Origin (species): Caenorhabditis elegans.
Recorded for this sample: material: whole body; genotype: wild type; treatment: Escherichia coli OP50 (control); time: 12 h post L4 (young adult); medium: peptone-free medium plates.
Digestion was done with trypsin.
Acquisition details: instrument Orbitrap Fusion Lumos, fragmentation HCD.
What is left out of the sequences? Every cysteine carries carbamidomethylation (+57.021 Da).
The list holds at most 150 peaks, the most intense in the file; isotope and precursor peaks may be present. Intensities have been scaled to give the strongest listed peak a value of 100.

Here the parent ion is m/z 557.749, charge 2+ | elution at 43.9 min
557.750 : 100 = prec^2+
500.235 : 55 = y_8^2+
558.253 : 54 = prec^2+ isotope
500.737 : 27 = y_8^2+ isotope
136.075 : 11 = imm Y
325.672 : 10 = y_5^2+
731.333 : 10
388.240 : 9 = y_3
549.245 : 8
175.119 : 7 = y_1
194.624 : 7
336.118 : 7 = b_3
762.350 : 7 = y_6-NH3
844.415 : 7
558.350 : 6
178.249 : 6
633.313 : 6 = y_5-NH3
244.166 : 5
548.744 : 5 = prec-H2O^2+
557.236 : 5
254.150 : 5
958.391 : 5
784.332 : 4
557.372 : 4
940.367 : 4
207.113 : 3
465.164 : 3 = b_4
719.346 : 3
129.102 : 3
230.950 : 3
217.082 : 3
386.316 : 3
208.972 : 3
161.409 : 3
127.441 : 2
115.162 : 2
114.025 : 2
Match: DGYEFDGRR
Chance of being right: 95%
Elemental formula: C47H67N15O17
Bonds covered: 5 of 8
Species: Caenorhabditis elegans
Neutral mass: 1113.483 Da